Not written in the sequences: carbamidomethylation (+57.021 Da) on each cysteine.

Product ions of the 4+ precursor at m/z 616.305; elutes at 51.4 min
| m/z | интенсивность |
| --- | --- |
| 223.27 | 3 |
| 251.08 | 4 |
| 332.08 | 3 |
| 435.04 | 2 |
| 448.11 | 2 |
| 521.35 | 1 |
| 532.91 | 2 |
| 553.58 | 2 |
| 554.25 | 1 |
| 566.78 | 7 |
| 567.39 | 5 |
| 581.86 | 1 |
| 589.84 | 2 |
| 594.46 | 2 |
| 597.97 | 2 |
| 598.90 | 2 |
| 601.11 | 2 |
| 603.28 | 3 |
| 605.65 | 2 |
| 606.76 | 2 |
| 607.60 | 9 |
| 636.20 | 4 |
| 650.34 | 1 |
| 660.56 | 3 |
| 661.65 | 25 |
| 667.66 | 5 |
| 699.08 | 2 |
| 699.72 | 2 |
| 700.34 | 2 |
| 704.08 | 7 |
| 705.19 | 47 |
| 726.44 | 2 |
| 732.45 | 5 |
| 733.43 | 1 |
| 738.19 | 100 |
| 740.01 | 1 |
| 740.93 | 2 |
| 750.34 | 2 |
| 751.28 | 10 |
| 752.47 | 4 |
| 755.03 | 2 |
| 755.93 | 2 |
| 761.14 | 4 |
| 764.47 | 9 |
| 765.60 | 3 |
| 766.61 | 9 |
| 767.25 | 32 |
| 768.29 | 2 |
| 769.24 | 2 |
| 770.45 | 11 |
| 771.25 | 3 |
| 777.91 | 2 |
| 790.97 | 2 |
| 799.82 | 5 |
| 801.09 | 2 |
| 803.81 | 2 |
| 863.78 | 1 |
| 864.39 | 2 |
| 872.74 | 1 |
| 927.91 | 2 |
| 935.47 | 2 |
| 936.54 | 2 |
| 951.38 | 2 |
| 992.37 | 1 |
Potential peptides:
1. YSVLQQHAEADGVEALDSTSHAK[+6.0201], probability 99%
PTMs: a heavy SILAC label on K23 | Formula: C98[13C]6H162N30O39 | Calculated mass: 2461.1817 Da | Share of listed intensity explained: 66% | Taxon: Mus musculus | Neutral mass: 2461.191 Da | Order taken from the database: L4-Q5, Q6-H7, A8-E9, A10-E14, S18-K23
Identified fragments: 251.08 is b2 | 332.08 is b3-H2O | 636.20 is y6 | 661.65 is y19-H2O^3+ or y19-NH3^3+ | 704.08 is y14^2+ | 705.19 is y20^3+ | 738.19 is y21^3+ | 751.28 is y7 | 752.47 is y7 isotope | 764.47 is b14^2+ | 767.25 is y22^3+ | 799.82 is b15^2+ | 803.81 is y16^2+ | 936.54 is y18^2+

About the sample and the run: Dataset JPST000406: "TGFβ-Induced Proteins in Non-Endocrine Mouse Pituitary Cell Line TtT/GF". In terms of species, the sample is from Mus musculus. Sample conditions: strain: TtT/GF; material: cultured cells; silac mix: vehicle (light) and SB431542 TGFβ receptor I inhibitor (heavy); fraction: fraction 5. Proteins were cut into peptides with trypsin. Instrument of acquisition: LTQ Orbitrap. Expect fragment mass errors of up to 0.5 m/z.